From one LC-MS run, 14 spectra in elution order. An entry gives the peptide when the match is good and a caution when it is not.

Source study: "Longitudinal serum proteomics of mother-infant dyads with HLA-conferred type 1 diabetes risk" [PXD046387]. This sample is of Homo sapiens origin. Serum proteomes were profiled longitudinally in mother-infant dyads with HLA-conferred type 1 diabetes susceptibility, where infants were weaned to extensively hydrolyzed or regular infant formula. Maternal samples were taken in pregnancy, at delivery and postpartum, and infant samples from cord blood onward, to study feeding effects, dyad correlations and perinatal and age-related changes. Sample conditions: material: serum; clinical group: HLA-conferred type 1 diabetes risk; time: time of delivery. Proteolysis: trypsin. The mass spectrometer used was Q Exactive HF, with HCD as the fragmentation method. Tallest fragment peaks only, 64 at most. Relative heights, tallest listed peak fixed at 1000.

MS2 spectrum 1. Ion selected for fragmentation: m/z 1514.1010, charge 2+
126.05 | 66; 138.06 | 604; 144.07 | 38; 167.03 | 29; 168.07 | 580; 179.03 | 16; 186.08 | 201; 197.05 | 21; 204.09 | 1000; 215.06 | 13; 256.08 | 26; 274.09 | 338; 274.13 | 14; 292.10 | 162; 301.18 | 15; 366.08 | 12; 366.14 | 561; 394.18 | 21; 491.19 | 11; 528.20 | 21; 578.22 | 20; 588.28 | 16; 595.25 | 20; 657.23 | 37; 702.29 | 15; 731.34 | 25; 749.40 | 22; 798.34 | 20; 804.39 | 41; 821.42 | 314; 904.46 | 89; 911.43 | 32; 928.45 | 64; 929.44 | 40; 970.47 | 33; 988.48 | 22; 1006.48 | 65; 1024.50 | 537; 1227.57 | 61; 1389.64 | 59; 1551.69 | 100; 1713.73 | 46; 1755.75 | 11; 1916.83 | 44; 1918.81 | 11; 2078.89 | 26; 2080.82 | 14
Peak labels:
m/z 394.18: y3
m/z 595.25: y5
m/z 588.28: b5
m/z 491.19: y4-NH3
m/z 578.22: y5-NH3
m/z 138.06: HexNAc fragment oxonium
m/z 144.07: HexNAc fragment oxonium
m/z 168.07: HexNAc-2H2O oxonium
m/z 186.08: HexNAc-H2O oxonium
m/z 204.09: HexNAc oxonium
m/z 274.09: NeuAc-H2O oxonium
m/z 292.10: NeuAc oxonium
m/z 366.14: HexHexNAc oxonium
m/z 528.20: Hex2HexNAc oxonium
m/z 657.23: HexHexNAcNeuAc oxonium
m/z 821.42: Y0
m/z 1024.50: Y1
m/z 1227.57: Y2
m/z 1389.64: Y3
m/z 1551.69: Y4
m/z 1713.73: Y5
ID: LISN(HexNAc4Hex5NeuAc2)C(cam)SK isolated at M+1
P(correct): 90%
PTMs: an N-glycan of composition HexNAc4Hex5NeuAc2 on N4 and carbamidomethylation on C5
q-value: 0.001
Measured neutral mass: 3026.187 Da (M+1 peak)

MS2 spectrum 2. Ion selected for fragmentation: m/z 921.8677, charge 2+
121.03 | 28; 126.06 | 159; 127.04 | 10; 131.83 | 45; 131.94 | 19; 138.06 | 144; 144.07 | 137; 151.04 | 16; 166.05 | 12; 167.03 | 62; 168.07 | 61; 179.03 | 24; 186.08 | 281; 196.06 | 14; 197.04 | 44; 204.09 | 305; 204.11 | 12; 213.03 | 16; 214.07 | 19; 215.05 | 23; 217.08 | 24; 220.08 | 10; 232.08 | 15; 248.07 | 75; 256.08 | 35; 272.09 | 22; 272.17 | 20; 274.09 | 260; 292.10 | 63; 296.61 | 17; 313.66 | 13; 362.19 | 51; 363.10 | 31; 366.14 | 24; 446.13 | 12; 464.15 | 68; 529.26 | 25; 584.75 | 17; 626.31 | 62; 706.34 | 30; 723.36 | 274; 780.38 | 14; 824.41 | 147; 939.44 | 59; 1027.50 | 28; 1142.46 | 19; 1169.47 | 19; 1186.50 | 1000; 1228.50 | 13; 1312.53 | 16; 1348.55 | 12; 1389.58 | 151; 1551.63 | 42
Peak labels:
m/z 272.17: y2
m/z 529.26: y4
m/z 626.31: y5
m/z 313.66: y5²⁺
m/z 723.36: y6
m/z 362.19: y6²⁺
m/z 824.41: y7
m/z 939.44: y8
m/z 248.07: b2
m/z 363.10: b3
m/z 464.15: b4
m/z 706.34: y6-NH3
m/z 446.13: b4-H2O
m/z 220.08: a2
m/z 138.06: HexNAc fragment oxonium
m/z 144.07: HexNAc fragment oxonium
m/z 168.07: HexNAc-2H2O oxonium
m/z 186.08: HexNAc-H2O oxonium
m/z 204.09: HexNAc oxonium
m/z 274.09: NeuAc-H2O oxonium
m/z 292.10: NeuAc oxonium
m/z 366.14: HexHexNAc oxonium
m/z 1186.50: Y0
m/z 1389.58: Y1
m/z 217.08: DT internal
ID: SC(cam)DTPPPC(cam)PR and O-linked sugar of composition HexNAc1Hex1NeuAc1 (+656.228 Da), position not fixed by the fragments
P(correct): 90%
Measured neutral mass: 1841.721 Da

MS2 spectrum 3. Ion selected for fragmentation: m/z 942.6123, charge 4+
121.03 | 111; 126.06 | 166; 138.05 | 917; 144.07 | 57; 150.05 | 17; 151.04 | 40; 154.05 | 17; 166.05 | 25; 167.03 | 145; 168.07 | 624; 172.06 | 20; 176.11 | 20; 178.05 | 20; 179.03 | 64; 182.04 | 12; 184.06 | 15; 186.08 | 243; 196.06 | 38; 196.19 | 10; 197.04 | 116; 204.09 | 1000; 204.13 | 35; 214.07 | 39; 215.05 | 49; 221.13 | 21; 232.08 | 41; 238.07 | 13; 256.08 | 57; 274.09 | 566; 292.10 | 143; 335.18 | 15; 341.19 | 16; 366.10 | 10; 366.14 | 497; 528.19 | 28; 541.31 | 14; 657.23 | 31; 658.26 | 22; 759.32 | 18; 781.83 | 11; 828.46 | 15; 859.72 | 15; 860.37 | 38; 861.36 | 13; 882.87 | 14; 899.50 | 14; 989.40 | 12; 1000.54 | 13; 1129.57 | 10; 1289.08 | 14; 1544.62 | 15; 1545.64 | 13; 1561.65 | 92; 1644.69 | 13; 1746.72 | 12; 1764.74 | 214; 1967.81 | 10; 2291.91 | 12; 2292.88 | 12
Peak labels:
m/z 204.13: y2
m/z 335.18: y3
m/z 658.26: y5
m/z 759.32: y6
m/z 860.37: y7
m/z 989.40: y8
m/z 138.05: HexNAc fragment oxonium
m/z 144.07: HexNAc fragment oxonium
m/z 168.07: HexNAc-2H2O oxonium
m/z 186.08: HexNAc-H2O oxonium
m/z 204.09: HexNAc oxonium
m/z 274.09: NeuAc-H2O oxonium
m/z 292.10: NeuAc oxonium
m/z 366.14: HexHexNAc oxonium
m/z 528.19: Hex2HexNAc oxonium
m/z 657.23: HexHexNAcNeuAc oxonium
m/z 882.87: Y1²⁺
m/z 1561.65: Y0
m/z 1764.74: Y1
m/z 1967.81: Y2
m/z 2291.91: Y4
ID: ISEEN(HexNAc4Hex5NeuAc2)ETTC(cam)YMGK isolated at M+1
P(correct): 90%
PTMs: an N-glycan of composition HexNAc4Hex5NeuAc2 on N5 and carbamidomethylation on C9
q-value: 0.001
Protein match: Complement factor H (CFH, P08603)
Measured neutral mass: 3766.420 Da (M+1 peak)

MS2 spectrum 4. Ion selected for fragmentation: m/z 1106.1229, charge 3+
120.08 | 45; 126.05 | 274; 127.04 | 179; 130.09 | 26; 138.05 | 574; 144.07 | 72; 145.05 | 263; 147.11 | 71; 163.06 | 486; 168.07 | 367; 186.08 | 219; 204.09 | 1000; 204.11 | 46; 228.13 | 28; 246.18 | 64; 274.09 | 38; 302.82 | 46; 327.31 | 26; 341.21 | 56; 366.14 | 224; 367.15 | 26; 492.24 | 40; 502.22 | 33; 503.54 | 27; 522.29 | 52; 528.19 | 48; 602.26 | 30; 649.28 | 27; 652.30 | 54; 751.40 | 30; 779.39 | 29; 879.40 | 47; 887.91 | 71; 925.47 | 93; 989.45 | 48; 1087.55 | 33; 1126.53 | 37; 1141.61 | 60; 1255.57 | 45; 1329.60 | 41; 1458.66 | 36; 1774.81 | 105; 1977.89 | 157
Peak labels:
m/z 147.11: y1
m/z 246.18: y2
m/z 522.29: y4
m/z 751.40: y6
m/z 925.47: y8
m/z 1126.53: y10
m/z 1255.57: y11
m/z 649.28: b6
m/z 130.09: y1-NH3
m/z 138.05: HexNAc fragment oxonium
m/z 144.07: HexNAc fragment oxonium
m/z 168.07: HexNAc-2H2O oxonium
m/z 186.08: HexNAc-H2O oxonium
m/z 204.09: HexNAc oxonium
m/z 366.14: HexHexNAc oxonium
m/z 528.19: Hex2HexNAc oxonium
m/z 887.91: Y0²⁺
m/z 989.45: Y1²⁺
m/z 1774.81: Y0
m/z 1977.89: Y1
m/z 120.08: imm(F)
ID: FSDGLESN(HexNAc2Hex7)SSTQFEVK isolated at M+1
P(correct): 90%
PTMs: an N-glycan of composition HexNAc2Hex7 on N8
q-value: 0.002
Measured neutral mass: 3315.347 Da (M+1 peak)

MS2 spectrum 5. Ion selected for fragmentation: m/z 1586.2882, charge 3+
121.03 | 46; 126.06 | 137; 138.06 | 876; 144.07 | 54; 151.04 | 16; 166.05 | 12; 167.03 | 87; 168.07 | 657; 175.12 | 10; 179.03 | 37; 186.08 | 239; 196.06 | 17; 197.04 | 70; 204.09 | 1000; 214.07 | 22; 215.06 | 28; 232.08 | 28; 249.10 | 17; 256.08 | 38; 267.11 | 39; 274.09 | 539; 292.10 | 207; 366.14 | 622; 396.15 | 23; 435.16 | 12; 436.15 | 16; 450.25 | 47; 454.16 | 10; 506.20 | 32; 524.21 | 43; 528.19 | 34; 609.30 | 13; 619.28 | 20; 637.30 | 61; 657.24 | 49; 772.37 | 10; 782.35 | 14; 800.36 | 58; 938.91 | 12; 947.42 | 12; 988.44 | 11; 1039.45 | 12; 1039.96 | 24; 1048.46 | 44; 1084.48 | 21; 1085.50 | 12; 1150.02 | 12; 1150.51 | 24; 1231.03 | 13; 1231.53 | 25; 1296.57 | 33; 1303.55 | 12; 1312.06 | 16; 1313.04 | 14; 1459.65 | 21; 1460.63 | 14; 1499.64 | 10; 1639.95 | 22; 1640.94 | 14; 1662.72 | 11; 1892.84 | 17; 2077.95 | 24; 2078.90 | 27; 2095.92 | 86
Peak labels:
m/z 175.12: y1
m/z 450.25: y3
m/z 267.11: b2
m/z 396.15: b3
m/z 524.21: b5
m/z 637.30: b6
m/z 800.36: b7
m/z 249.10: b2-H2O
m/z 435.16: b4-H2O
m/z 506.20: b5-H2O
m/z 619.28: b6-H2O
m/z 782.35: b7-H2O
m/z 609.30: a6
m/z 772.37: a7
m/z 138.06: HexNAc fragment oxonium
m/z 144.07: HexNAc fragment oxonium
m/z 168.07: HexNAc-2H2O oxonium
m/z 186.08: HexNAc-H2O oxonium
m/z 204.09: HexNAc oxonium
m/z 366.14: HexHexNAc oxonium
m/z 528.19: Hex2HexNAc oxonium
m/z 1048.46: Y1²⁺
m/z 1231.03: Y3²⁺
m/z 1312.06: Y4²⁺
m/z 1892.84: Y0
m/z 2095.92: Y1
m/z 1231.53: Y3²⁺ M+1
ID: EHEGAIYPDNTTDFQR, glycosylated (about 2864 Da of glycan, composition uncertain)
P(correct): 90%
Measured neutral mass: 4755.843 Da

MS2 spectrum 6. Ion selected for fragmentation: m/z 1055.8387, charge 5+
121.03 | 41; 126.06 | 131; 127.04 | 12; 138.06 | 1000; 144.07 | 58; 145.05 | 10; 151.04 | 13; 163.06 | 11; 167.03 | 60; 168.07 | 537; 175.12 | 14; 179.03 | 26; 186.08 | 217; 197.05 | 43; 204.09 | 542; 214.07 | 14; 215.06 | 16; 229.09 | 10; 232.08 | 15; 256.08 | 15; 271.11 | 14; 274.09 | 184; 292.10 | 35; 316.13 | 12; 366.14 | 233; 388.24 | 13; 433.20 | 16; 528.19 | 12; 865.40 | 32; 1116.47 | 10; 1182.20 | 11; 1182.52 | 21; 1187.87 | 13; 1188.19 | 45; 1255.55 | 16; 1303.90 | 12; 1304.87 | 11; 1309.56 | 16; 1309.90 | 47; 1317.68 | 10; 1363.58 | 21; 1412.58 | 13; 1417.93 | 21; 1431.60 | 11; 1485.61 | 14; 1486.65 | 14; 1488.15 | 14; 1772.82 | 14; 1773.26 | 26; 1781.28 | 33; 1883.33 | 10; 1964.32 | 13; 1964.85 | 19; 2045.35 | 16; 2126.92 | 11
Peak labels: nothing assigned
ID: no reliable match
Measured neutral mass: 5274.157 Da

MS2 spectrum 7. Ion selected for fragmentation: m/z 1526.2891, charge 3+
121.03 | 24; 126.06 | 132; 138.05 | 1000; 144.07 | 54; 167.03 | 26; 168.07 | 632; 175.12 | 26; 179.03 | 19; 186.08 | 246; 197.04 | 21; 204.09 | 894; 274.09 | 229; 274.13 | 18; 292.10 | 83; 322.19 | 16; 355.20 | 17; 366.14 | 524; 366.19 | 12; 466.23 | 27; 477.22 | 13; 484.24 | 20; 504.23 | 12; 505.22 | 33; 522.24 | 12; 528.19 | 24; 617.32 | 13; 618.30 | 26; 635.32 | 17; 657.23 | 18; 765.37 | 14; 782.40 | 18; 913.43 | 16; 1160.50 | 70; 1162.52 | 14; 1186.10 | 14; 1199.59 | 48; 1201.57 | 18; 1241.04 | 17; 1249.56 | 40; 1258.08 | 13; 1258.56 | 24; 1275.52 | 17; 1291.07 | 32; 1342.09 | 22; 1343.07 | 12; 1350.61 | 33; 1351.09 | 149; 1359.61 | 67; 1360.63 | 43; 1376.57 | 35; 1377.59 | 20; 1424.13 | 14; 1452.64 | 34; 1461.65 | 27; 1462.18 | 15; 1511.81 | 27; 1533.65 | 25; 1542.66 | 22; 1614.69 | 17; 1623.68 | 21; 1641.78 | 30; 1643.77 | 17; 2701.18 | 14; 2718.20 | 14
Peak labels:
m/z 175.12: y1
m/z 322.19: y2
m/z 913.43: y7
m/z 1160.50: y9
m/z 1275.52: y10
m/z 1376.57: y11
m/z 522.24: b4
m/z 635.32: b5
m/z 782.40: b6
m/z 504.23: b4-H2O
m/z 505.22: b4-NH3
m/z 617.32: b5-H2O
m/z 618.30: b5-NH3
m/z 765.37: b6-NH3
m/z 138.05: HexNAc fragment oxonium
m/z 144.07: HexNAc fragment oxonium
m/z 168.07: HexNAc-2H2O oxonium
m/z 186.08: HexNAc-H2O oxonium
m/z 204.09: HexNAc oxonium
m/z 366.14: HexHexNAc oxonium
m/z 528.19: Hex2HexNAc oxonium
m/z 1258.08: Y0²⁺
m/z 1359.61: Y1²⁺
m/z 2718.20: Y1
ID: QQQHLFGSNVTDC(cam)SGNFC(cam)LFR plus an N-glycan near 2061 Da; its composition is open, taking the precursor as the M+1 isotope peak
P(correct): 90%
Measured neutral mass: 4575.845 Da

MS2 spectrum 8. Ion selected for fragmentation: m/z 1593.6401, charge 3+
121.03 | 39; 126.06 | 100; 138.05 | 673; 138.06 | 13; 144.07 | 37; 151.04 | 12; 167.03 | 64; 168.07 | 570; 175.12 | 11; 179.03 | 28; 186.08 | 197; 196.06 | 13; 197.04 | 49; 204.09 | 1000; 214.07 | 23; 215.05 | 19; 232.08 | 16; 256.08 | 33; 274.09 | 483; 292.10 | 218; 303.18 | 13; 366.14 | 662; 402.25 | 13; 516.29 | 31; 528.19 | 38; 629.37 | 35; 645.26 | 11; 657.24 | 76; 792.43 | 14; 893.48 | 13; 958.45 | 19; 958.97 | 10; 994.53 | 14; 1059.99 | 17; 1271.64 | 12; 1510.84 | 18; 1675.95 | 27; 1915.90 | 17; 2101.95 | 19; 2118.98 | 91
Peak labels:
m/z 175.12: y1
m/z 303.18: y2
m/z 402.25: y3
m/z 516.29: y4
m/z 629.37: y5
m/z 792.43: y6
m/z 893.48: y7
m/z 994.53: y8
m/z 1271.64: y10
m/z 645.26: b5
m/z 138.05: HexNAc fragment oxonium
m/z 144.07: HexNAc fragment oxonium
m/z 168.07: HexNAc-2H2O oxonium
m/z 186.08: HexNAc-H2O oxonium
m/z 204.09: HexNAc oxonium
m/z 274.09: NeuAc-H2O oxonium
m/z 292.10: NeuAc oxonium
m/z 366.14: HexHexNAc oxonium
m/z 528.19: Hex2HexNAc oxonium
m/z 657.24: HexHexNAcNeuAc oxonium
m/z 958.45: Y0²⁺
m/z 1059.99: Y1²⁺
m/z 1915.90: Y0
m/z 2118.98: Y1
ID: QDQC(cam)IYN(HexNAc5Hex6NeuAc3)TTYLNVQR isolated at M+2
P(correct): 90%
PTMs: carbamidomethylation on C4 and an N-glycan of composition HexNAc5Hex6NeuAc3 on N7
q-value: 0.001
Protein match: Alpha-1-acid glycoprotein 1 (ORM1, P02763)
Measured neutral mass: 4777.898 Da (M+2 peak)

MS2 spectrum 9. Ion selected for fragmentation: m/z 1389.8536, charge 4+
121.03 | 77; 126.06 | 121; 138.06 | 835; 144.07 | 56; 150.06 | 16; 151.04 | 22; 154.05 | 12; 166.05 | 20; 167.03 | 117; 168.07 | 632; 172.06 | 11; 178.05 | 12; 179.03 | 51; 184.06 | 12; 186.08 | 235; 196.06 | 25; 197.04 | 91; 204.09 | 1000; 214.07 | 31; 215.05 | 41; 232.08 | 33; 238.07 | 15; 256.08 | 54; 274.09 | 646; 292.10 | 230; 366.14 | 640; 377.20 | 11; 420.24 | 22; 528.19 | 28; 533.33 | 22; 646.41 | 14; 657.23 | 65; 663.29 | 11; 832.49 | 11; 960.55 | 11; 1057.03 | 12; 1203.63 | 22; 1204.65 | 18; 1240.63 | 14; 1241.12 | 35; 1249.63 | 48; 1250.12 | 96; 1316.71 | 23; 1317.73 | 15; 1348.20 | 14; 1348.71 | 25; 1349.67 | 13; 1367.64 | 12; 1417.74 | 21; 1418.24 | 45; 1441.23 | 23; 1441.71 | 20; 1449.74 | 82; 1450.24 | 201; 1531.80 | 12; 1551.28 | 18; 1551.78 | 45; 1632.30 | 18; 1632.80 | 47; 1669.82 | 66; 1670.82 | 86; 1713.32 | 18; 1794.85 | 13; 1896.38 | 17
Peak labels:
m/z 420.24: y4
m/z 533.33: y5
m/z 646.41: y6
m/z 832.49: y7
m/z 960.55: y8
m/z 1203.63: y10
m/z 1316.71: y11
m/z 138.06: HexNAc fragment oxonium
m/z 144.07: HexNAc fragment oxonium
m/z 168.07: HexNAc-2H2O oxonium
m/z 186.08: HexNAc-H2O oxonium
m/z 204.09: HexNAc oxonium
m/z 274.09: NeuAc-H2O oxonium
m/z 292.10: NeuAc oxonium
m/z 366.14: HexHexNAc oxonium
m/z 528.19: Hex2HexNAc oxonium
m/z 657.23: HexHexNAcNeuAc oxonium
m/z 1348.20: Y0²⁺
m/z 1449.74: Y1²⁺
m/z 1551.28: Y2²⁺
m/z 1632.30: Y3²⁺
m/z 1713.32: Y4²⁺
m/z 1348.71: Y0²⁺ M+1
m/z 1450.24: Y1²⁺ M+1
m/z 1551.78: Y2²⁺ M+1
m/z 1632.80: Y3²⁺ M+1
ID: M(ox)VSHHN(HexNAc5Hex6NeuAc3)LTTGATLINEQWLLTTAK
P(correct): 90%
PTMs: oxidation on M1 and an N-glycan of composition HexNAc5Hex6NeuAc3 on N6
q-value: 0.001
Measured neutral mass: 5555.385 Da

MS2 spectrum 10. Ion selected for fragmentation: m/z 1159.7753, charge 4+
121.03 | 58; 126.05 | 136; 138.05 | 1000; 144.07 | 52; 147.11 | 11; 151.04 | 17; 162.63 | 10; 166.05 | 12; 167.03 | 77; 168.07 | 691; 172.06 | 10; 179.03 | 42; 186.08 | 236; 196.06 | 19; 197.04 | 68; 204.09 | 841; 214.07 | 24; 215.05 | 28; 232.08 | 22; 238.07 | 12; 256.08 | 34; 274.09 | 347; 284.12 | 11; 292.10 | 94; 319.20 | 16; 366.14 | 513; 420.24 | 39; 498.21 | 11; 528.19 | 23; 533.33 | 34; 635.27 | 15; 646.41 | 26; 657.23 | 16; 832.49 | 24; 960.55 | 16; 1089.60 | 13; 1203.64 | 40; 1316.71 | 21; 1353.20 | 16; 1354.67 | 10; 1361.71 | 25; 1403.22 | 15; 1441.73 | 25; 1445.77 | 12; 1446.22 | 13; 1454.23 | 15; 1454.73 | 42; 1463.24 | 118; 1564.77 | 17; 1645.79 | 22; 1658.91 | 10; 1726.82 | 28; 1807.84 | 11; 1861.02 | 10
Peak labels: nothing assigned
ID: no confident match
Measured neutral mass: 4635.072 Da

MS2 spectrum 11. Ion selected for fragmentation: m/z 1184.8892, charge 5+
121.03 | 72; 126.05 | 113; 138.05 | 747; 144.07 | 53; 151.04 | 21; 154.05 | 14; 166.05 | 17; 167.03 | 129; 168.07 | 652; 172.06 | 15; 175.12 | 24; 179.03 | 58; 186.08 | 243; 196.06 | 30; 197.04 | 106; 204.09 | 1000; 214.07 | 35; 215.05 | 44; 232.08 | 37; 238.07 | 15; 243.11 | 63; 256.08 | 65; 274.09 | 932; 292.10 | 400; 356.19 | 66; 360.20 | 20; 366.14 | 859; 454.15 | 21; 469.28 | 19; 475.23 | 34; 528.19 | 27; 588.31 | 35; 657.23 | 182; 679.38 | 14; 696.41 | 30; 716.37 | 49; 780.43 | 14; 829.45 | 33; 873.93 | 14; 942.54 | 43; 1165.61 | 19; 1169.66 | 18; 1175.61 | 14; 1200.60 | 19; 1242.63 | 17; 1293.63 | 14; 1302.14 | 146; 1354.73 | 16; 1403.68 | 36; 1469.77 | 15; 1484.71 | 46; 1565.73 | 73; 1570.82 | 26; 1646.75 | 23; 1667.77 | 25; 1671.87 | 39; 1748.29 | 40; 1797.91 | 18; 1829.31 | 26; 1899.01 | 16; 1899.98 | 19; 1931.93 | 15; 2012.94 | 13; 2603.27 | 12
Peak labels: nothing assigned
ID: unidentified
Measured neutral mass: 5919.410 Da

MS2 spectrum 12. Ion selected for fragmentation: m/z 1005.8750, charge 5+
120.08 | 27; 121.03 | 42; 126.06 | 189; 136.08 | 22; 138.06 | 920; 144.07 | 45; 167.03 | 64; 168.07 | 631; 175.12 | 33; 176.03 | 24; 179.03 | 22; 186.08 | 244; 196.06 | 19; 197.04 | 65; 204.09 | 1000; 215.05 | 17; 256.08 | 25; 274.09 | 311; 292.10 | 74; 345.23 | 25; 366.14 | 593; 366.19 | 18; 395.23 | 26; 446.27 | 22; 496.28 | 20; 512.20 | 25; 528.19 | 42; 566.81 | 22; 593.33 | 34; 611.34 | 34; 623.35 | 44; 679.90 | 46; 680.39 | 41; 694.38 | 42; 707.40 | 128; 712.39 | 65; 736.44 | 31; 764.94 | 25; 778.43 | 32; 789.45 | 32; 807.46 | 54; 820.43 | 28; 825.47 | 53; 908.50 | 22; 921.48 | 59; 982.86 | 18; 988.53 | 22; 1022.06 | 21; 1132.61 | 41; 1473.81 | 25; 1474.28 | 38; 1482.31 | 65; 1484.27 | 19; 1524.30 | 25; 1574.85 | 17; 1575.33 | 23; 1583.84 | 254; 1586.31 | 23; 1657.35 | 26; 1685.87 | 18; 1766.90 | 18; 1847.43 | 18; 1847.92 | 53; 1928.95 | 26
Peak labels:
m/z 175.12: y1
m/z 345.23: y3
m/z 446.27: y4
m/z 820.43: y7
m/z 921.48: y8
m/z 1132.61: b10
m/z 566.81: b10²⁺
m/z 623.35: b11²⁺
m/z 679.90: b12²⁺
m/z 736.44: b13²⁺
m/z 764.94: b14²⁺
m/z 908.50: b17²⁺
m/z 1022.06: b19²⁺
m/z 138.06: HexNAc fragment oxonium
m/z 144.07: HexNAc fragment oxonium
m/z 168.07: HexNAc-2H2O oxonium
m/z 186.08: HexNAc-H2O oxonium
m/z 204.09: HexNAc oxonium
m/z 274.09: NeuAc-H2O oxonium
m/z 292.10: NeuAc oxonium
m/z 366.14: HexHexNAc oxonium
m/z 512.20: HexHexNAcFuc oxonium
m/z 528.19: Hex2HexNAc oxonium
m/z 988.53: Y0³⁺
m/z 1482.31: Y0²⁺
m/z 1583.84: Y1²⁺
m/z 1847.43: Y4²⁺
m/z 1847.92: Y4²⁺ M+1
ID: LSLHRPALEDLLLGSEAN(HexNAc4Hex5Fuc1NeuAc1)LTC(cam)TLTGLR isolated at M+2
P(correct): 90%
PTMs: an N-glycan of composition HexNAc4Hex5Fuc1NeuAc1 on N18 and carbamidomethylation on C21
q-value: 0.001
Measured neutral mass: 5024.339 Da (M+2 peak)

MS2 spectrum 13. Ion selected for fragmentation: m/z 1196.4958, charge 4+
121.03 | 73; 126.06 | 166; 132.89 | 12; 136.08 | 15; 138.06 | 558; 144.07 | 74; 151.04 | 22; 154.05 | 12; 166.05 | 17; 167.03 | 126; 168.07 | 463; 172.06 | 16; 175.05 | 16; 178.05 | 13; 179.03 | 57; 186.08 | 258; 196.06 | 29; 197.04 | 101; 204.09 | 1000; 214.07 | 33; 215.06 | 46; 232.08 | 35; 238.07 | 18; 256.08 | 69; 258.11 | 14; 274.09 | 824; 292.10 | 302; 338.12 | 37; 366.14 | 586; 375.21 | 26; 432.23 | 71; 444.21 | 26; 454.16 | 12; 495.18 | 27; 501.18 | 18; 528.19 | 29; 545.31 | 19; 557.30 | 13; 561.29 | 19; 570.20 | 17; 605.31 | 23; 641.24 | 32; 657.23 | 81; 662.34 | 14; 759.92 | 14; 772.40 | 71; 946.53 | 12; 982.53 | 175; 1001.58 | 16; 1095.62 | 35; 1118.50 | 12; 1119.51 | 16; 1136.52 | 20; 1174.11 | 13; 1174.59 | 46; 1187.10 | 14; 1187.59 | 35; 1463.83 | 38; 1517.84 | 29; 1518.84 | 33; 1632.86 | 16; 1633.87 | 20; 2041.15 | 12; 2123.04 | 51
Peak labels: nothing assigned
ID: no peptide assigned
Measured neutral mass: 4781.954 Da

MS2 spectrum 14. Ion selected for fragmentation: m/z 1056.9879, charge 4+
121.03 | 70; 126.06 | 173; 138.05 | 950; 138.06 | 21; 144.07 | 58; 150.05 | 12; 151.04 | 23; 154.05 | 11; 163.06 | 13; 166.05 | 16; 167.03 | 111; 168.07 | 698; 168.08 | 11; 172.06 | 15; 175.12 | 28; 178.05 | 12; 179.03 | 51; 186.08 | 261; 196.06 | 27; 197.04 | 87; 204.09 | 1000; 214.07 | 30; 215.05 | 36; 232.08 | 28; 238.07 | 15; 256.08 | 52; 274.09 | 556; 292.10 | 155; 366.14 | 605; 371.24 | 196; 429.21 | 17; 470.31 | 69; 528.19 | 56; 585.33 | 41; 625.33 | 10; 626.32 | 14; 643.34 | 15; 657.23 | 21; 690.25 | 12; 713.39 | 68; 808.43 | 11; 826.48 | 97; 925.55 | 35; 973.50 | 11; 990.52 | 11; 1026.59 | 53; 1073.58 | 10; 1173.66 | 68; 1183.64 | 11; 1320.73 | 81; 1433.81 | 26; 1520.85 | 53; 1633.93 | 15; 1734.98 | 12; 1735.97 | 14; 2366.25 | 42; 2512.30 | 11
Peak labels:
m/z 175.12: y1
m/z 371.24: y3
m/z 470.31: y4
m/z 585.33: y5
m/z 713.39: y6
m/z 826.48: y7
m/z 925.55: y8
m/z 1026.59: y9
m/z 1173.66: y10
m/z 1320.73: y11
m/z 1433.81: y12
m/z 1520.85: y13
m/z 1633.93: y14
m/z 1734.98: y15
m/z 429.21: b4
m/z 643.34: b6
m/z 990.52: b9
m/z 625.33: b6-H2O
m/z 626.32: b6-NH3
m/z 973.50: b9-NH3
m/z 138.05: HexNAc fragment oxonium
m/z 144.07: HexNAc fragment oxonium
m/z 168.07: HexNAc-2H2O oxonium
m/z 186.08: HexNAc-H2O oxonium
m/z 204.09: HexNAc oxonium
m/z 274.09: NeuAc-H2O oxonium
m/z 292.10: NeuAc oxonium
m/z 366.14: HexHexNAc oxonium
m/z 528.19: Hex2HexNAc oxonium
m/z 657.23: HexHexNAcNeuAc oxonium
m/z 1183.64: Y1²⁺
m/z 2366.25: Y1
m/z 2512.30: Y1+Fuc
m/z 1735.97: y15 M+1
ID: VSN(HexNAc4Hex5Fuc1NeuAc1)QTLSLFFTVLQDVPVR isolated at M+2
P(correct): 90%
PTMs: an N-glycan of composition HexNAc4Hex5Fuc1NeuAc1 on N3
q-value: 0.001
Protein match: Alpha-2-macroglobulin (A2M, P01023)
Measured neutral mass: 4223.922 Da (M+2 peak)